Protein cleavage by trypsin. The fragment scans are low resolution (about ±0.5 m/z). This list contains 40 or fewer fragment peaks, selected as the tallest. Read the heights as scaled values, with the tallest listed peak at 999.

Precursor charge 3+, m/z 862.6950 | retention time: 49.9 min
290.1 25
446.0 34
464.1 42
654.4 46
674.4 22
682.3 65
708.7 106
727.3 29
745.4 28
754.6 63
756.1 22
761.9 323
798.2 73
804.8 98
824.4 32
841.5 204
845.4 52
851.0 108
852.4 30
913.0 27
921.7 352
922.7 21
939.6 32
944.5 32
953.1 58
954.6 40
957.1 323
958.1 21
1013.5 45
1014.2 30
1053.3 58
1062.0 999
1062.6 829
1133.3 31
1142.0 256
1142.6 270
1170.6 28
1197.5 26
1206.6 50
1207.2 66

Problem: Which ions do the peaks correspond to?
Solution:
b4 464.1
y12²⁺ 654.4
b6 674.4
y6 682.3
b13²⁺ or y20³⁺ 708.7
b7-H2O 727.3
b7 745.4
y14²⁺ 754.6
y21³⁺ 761.9
y22³⁺ 804.8
b15²⁺ 824.4
y16²⁺ 841.5
y8 852.4
y17²⁺ 921.7
y9 939.6
b18²⁺ 953.1
y18²⁺ 957.1
y19²⁺ 1013.5
y20²⁺ 1062.0
y21²⁺ 1142.0
y11 1170.6
y22-H2O²⁺ 1197.5
y22²⁺ 1206.6

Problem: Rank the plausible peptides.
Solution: SSEC[+57.0215]PLAC[+57.0215]SSSLHC[+57.0215]ASGIC[+57.0215]SSNSK
ID confidence: firm

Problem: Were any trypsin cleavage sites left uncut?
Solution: Count: 0.